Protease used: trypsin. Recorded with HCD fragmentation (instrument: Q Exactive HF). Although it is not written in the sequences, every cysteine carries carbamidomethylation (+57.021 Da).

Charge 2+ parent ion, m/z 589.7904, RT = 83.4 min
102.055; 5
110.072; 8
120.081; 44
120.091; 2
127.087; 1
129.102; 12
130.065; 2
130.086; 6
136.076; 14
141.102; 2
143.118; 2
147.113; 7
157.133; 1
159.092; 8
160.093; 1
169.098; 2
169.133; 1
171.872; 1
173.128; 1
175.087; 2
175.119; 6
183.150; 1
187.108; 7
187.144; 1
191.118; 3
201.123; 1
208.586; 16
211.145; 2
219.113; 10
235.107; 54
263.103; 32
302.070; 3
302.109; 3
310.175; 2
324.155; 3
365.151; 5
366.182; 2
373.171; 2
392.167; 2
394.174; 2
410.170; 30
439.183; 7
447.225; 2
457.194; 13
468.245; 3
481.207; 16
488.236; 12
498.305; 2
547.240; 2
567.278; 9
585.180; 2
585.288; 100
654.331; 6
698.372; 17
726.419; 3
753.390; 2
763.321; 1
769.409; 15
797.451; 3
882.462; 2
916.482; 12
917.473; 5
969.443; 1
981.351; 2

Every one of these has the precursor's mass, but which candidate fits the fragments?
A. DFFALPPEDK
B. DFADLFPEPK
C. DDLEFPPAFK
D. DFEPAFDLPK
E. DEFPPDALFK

A, peptide DFFALPPEDK. Matches among the b and y ions: 9 for A, 3 for B, 1 for C, 4 for D and 1 for E.

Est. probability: 99%
Explained peaks: 147.113 y1+ +K, 488.236 y4+ +PED, 585.288 y5+ +P, 698.372 y6+ +L, 769.409 y7+ +A, 916.482 y8+ +F, 263.103 b2+ +DF, 410.170 b3+ +F, 481.207 b4+ +A, 129.102 y1-H2O+, 130.086 y1-NH3+, 373.171 y3-H2O+, 567.278 y5-H2O+, 235.107 a2+, 183.150 int(LP-CO), 191.118 int(FA-CO), 211.145 int(LP), 219.113 int(FA), 324.155 int(PPE), 366.182 int(FFA), 439.183 int(PPED), 102.055 Imm-E, 120.081 Imm-F